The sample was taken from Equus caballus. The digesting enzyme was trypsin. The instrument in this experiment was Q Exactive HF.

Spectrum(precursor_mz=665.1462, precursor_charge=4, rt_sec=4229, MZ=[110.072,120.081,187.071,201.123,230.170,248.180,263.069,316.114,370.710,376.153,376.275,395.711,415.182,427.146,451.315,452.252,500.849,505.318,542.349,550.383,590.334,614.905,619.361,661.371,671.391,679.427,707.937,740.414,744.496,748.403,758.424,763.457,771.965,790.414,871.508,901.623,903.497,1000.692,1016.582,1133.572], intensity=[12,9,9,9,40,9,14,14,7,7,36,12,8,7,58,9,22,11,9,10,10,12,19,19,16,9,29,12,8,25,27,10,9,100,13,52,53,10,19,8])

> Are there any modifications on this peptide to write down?
Yes, the peptide has a TMT 6/10/11-plex tag on the N-terminus, a TMT 6/10/11-plex tag on K18 and a TMT 6/10/11-plex tag on K19.

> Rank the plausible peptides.
#1 [TMT6plex]-ATSTAELLVQGEEVVPAK[TMT6plex]K[TMT6plex] [very strong, 99%]

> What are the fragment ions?
187.071 (internal GE) | 230.170 (whole tag) | 316.114 (internal GEE) | 376.275 (y1) | 415.182 (internal GEEV) | 451.315 (y4 2+) | 500.849 (y5 2+) | 550.383 (y6 2+) | 590.334 (b4) | 614.905 (y7 2+) | 661.371 (b5) | 679.427 (y8 2+) | 707.937 (y9 2+) | 763.457 (y10-NH3 2+) | 771.965 (y10 2+) | 790.414 (b6) | 901.623 (y4) | 903.497 (b7) | 1000.692 (y5) | 1016.582 (b8)

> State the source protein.
Titin (TTN, A0A5F5PKC5), residues 185 to 203.

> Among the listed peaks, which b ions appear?
b4, b5, b6, b7 and b8.

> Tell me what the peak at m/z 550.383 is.
Peak at m/z 550.383, assigned y6 2+: the last 6 residues (VVPAKK), charge 2+.

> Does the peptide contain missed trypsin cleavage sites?
It contains 1, located after K18.